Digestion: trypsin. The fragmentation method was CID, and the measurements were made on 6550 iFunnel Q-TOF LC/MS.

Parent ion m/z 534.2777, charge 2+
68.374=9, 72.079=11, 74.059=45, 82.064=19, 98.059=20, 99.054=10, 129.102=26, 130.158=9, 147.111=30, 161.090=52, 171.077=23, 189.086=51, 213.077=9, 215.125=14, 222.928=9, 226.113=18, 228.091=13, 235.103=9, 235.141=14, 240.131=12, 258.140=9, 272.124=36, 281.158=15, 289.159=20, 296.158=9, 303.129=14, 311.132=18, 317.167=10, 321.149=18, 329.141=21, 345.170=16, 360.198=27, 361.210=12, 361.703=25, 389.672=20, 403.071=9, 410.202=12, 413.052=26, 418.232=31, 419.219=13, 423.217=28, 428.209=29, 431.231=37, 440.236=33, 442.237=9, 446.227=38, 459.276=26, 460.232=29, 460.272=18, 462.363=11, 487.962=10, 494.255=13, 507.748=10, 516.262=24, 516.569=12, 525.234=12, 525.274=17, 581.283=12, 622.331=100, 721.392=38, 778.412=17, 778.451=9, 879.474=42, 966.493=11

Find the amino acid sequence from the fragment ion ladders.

The precursor appears at m/z 534.2777 with charge 2+; its neutral mass is 1066.541 Da.

y ladder from the C-terminus, baseline water + proton = 19.018:
y2 289.159: +270.141 = a gap, perhaps N + R
y3 360.198: +71.039 = A
y4 459.276: +99.078 = V
y5 622.331: +163.055 = Y
y6 721.392: +99.061 = V
y7 778.412: +57.020 = G
y8 879.474: +101.062 = T
y9 966.493: +87.019 = S
From the last y ion to the intact peptide (MH+): 101.06 = T

b series | from N-terminus | start H+ (1.007):
b2 189.086: +188.079 = a gap, perhaps G + M, or S + T
b 446.227: +257.141 = a gap, perhaps E + K, or R + T

Reading, N- to C-terminus: TSTGVYVA[270.141 Da] (unresolved stretches are given as masses).

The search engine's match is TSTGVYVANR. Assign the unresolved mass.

- NR: calculated 270.144, observed 270.141
The peptide's calculated mass is 1066.541 Da.

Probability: 0.99
Interpreted peaks: 72.079 [imm(V)]; 74.059 [a1]; 161.090 [a2]; 171.077 [b2-H2O]; 189.086 [b2]; 272.124 [b3-H2O]; 289.159 [y2]; 329.141 [b4-H2O]; 360.198 [y3]; 361.210 [y6++]; 428.209 [b5-H2O]; 431.231 [y8-H2O++]; 440.236 [y8++]; 442.237 [y4-NH3]; 446.227 [b5]; 459.276 [y4]; 525.274 [parent-H2O++]; 622.331 [y5]; 721.392 [y6]; 778.412 [y7]; 879.474 [y8]; 966.493 [y9]